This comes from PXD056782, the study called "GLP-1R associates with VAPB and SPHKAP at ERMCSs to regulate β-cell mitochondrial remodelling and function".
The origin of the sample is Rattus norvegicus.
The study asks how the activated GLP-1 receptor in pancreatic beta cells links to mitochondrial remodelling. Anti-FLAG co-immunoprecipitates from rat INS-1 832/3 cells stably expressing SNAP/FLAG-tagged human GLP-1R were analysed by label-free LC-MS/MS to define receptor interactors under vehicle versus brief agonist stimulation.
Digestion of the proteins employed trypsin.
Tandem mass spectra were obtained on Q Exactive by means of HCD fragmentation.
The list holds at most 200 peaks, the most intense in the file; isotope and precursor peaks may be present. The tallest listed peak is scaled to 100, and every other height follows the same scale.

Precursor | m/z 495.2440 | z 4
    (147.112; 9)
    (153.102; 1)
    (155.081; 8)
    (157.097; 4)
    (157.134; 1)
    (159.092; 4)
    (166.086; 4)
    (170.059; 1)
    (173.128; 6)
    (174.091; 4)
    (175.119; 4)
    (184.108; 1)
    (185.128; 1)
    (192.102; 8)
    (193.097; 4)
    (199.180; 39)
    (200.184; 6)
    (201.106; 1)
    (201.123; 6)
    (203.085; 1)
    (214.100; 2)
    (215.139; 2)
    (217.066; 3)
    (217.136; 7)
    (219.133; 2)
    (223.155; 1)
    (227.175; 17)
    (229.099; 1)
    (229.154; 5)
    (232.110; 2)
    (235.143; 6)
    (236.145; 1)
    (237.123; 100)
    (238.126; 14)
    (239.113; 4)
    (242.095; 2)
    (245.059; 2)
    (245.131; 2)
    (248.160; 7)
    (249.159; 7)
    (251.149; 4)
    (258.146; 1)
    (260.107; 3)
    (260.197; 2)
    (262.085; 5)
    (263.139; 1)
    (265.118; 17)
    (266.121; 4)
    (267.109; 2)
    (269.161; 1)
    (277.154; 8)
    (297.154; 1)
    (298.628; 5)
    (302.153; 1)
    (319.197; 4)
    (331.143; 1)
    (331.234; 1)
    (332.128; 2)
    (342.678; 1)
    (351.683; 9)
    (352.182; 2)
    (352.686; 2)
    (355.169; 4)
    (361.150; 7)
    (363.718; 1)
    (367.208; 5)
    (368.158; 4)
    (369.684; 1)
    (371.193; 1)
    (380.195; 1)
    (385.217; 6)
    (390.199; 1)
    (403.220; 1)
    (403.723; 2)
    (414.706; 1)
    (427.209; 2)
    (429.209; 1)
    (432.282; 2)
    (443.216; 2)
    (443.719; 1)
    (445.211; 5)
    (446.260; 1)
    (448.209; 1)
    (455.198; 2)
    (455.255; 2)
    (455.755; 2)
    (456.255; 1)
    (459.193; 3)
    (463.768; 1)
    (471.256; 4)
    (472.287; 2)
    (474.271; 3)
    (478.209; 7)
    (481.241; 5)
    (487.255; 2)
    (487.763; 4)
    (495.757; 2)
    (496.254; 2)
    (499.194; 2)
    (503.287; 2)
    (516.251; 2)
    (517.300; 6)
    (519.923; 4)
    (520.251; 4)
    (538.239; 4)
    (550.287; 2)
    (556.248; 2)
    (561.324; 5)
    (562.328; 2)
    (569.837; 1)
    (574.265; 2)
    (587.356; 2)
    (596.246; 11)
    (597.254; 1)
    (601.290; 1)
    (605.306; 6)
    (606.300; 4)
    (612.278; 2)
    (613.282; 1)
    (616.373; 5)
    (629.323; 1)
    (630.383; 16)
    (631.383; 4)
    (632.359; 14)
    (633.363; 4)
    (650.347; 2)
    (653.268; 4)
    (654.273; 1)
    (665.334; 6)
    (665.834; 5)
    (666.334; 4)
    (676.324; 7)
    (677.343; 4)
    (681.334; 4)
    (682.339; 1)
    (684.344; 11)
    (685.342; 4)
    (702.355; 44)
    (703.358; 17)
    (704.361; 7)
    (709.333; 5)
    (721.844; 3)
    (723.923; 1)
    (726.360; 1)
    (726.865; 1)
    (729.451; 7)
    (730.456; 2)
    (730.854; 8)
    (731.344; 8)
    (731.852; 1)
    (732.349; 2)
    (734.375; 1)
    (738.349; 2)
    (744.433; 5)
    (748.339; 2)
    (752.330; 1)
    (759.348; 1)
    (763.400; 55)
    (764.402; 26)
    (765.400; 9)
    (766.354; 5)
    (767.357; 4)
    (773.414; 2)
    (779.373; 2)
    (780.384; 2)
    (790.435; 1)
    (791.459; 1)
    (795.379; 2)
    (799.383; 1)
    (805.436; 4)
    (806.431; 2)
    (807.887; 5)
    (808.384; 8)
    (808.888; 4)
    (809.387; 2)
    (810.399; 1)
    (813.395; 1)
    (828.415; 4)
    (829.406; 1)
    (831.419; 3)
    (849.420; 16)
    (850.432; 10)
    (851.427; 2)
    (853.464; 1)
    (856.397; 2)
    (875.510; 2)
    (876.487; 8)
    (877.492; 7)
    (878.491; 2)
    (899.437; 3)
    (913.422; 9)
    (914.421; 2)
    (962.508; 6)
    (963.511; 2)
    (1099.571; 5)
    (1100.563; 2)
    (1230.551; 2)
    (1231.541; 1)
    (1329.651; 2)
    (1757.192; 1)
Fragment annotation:
ion	m/z
a2	237.123
y6	702.355
b2	265.118
y6 13C	703.358
y7	849.420
a2 13C	238.126
y6-H2O	684.344
internal PMTEH	596.246
y6^2	351.683
y1	147.112
y14^2 13C	808.384
y12^2	730.854
y2	248.160
y6 13C2	704.361
y8	962.508
y5	605.306
y11^2	665.334
y3	385.217
y3-H2O	367.208
y11^2 13C	665.834
y9	1099.571
y14^2	807.887
internal PMTEHL	709.333
internal TEHL	481.241
y6-H2O 13C	685.342
y14^2 13C2	808.888
internal TEH	368.158
y13^3	519.923
b2 13C	266.121
y10-NH3^2	606.300
y11^2 13C2	666.334
internal PMTE	459.193
y7-H2O	831.419
y12-H2O^2	721.844
y6^2 13C	352.182
y13^2	779.373
y8 13C	963.511
internal MTEH	499.194
y9^2	550.287
internal PGYHT	556.248
y11	1329.651
y6^2 13C2	352.686
y14^2 13C3	809.387
internal PMTEH 13C	597.254
y14-NH3^2	799.383
y6-H2O^2	342.678
y3-H2O^2	184.108
internal EHL	380.195
Best hit: TYVGPMTEHLFPGYHTK
Probability: 99%
Mods: none
Calculated mass: 1976.9455 Da
Bonds covered: 13 of 16
Protein's organism: Rattus norvegicus
Precursor neutral mass: 1976.947 Da
Residues whose order the peaks leave open: T1-Y2, T7-E8, G13-Y14
Another precursor seems to contribute: M[Oxidation]NVLADALK [z=2] - y2 260.197, b2 262.085, y3 331.234, b3 361.150, y4 446.260, y5 517.300, y6 630.383, y7 729.451